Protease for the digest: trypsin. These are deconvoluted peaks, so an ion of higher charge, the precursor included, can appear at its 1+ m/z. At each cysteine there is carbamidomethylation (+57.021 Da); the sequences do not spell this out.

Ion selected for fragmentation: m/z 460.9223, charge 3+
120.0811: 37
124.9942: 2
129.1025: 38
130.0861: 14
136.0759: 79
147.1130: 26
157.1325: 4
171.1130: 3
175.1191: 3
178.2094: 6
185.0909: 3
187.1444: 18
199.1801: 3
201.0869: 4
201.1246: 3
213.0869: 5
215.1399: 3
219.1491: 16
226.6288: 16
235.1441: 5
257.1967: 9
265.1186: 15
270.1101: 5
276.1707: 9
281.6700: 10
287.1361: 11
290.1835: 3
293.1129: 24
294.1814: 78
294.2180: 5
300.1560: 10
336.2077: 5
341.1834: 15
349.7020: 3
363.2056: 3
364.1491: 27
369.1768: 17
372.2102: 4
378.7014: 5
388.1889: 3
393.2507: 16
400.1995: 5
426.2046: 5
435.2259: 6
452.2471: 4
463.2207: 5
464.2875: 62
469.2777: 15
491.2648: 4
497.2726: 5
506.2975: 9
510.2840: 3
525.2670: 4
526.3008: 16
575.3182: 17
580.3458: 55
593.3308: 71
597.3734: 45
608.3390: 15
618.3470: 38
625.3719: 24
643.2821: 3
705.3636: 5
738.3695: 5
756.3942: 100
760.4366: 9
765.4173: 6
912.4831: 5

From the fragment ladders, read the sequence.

For precursor m/z 460.9223 and charge 3+: neutral mass 1379.745 Da.

Beginning at water plus a proton (19.018), read the y ions from the C-terminus:
y1 147.1130: +128.0952 = K
y2 294.1814: +147.0684 = F
y3 393.2507: +99.0693 = V
y4 464.2875: +71.0368 = A
y5 593.3308: +129.0433 = E
y6 756.3942: +163.0634 = Y
y? 912.4831: +156.0889 = a gap consistent with R, or G + V
What remains between the final y ion and the whole peptide (MH+)? 468.27 = an unread stretch

b fragments, read from the N-terminus, starting with one proton (1.007):
b2 257.1967: +256.1894 = a mass that would fit K + K
b4 469.2777: +212.0810 = a gap consistent with D + P
b5 526.3008: +57.0231 = G
b6 625.3719: +99.0711 = V

From these steps alone: <gap 256.1894><gap 212.0810>GVYEAVFK.

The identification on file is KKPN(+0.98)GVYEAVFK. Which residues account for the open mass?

KK accounts for the 256.1894 gap (calc. 256.190).
PN(+0.98) accounts for the 212.0810 gap (calc. 212.080).
Peptide mass: 1379.745 Da (calculated).

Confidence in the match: strong
Peak annotations: imm(F) at 120.0811, b2 2+ at 129.1025, y1-NH3 at 130.0861, imm(Y) at 136.0759, y1 at 147.1130, internal AV at 171.1130, internal PN(+0.98)-CO at 185.0909, internal EA at 201.0869, internal PN(+0.98) at 213.0869, b4-NH3 2+ at 226.6288, b4 2+ at 235.1441, b2 at 257.1967, internal YE-CO at 265.1186, internal PN(+0.98)G at 270.1101, y2-H2O at 276.1707, internal YE at 293.1129, y2 at 294.1814, internal EAV at 300.1560, internal KPN(+0.98) at 341.1834, internal YEA at 364.1491, internal PN(+0.98)GV at 369.1768, y6 2+ at 378.7014, y3 at 393.2507, b4-NH3 at 452.2471, internal VYEA at 463.2207, y4 at 464.2875, b4 at 469.2777, b5 at 526.3008, y5-H2O at 575.3182, y5 at 593.3308, a6 at 597.3734, b6-NH3 at 608.3390, b6 at 625.3719, y6 at 756.3942, y8 at 912.4831